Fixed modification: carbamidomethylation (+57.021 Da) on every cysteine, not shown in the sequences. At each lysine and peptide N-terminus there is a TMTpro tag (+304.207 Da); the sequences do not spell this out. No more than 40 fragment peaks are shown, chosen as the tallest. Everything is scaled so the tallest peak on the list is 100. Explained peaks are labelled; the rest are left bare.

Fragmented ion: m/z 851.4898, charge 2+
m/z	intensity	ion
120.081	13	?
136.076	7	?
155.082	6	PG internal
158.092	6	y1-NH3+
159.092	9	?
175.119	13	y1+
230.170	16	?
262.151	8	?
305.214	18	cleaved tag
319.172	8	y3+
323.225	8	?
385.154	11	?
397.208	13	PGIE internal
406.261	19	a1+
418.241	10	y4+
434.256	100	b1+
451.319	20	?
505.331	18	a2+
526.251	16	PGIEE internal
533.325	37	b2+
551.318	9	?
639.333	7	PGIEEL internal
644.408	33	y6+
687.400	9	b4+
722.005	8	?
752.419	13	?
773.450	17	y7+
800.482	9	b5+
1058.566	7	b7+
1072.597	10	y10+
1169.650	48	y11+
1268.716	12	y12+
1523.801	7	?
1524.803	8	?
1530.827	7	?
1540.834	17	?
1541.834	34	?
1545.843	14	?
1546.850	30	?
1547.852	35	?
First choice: EVPGIEELLVSGR (confidence 0.99)
Modified residues: only the fixed ones | Molecular formula: C69[13C]7H129N17[15N]2O24 | Monoisotopic mass: 1700.9633 Da | Mass error: +1.0 ppm | Matched intensity: 60% | Stretches of unproven order: S11-G12

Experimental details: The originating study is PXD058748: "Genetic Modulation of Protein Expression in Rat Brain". Species sampled: Rattus norvegicus. Experimental condition: material: whole brain. Enzyme used for proteolysis: trypsin. The mass spectrometer used was Orbitrap Fusion, with HCD as the fragmentation method.